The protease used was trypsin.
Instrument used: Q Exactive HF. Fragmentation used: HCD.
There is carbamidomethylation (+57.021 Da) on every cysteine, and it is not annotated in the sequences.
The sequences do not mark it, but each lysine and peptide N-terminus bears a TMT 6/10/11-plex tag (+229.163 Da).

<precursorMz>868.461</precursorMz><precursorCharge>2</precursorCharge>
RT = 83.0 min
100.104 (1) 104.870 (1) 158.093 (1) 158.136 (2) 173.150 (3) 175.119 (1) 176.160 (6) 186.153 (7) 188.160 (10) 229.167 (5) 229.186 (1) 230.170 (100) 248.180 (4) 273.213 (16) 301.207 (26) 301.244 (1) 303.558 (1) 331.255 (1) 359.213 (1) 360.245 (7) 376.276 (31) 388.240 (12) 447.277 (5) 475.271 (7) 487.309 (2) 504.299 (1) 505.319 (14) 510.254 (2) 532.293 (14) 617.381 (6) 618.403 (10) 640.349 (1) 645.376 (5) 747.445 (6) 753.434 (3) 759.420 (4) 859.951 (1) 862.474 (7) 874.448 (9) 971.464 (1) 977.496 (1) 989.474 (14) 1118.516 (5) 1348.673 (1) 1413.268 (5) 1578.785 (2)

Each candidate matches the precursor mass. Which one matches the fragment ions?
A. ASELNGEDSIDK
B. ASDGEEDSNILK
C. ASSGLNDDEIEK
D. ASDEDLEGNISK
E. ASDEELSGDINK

Candidate C.

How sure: firm, 99%
Assignments:
230.17: intact tag
273.21: a1
301.21: b1
360.25: a2
376.28: y1
388.24: b2
447.28: a3
475.27: b3
487.31: y2-H2O
504.30: a4
505.32: y2
532.29: b4
617.38: a5
618.40: y3
645.38: b5
747.45: y4
759.42: b6
859.95: precursor-NH3^2
862.47: y5
874.45: b7
971.46: b8-H2O
977.50: y6
989.47: b8
1118.52: b9
1348.67: y10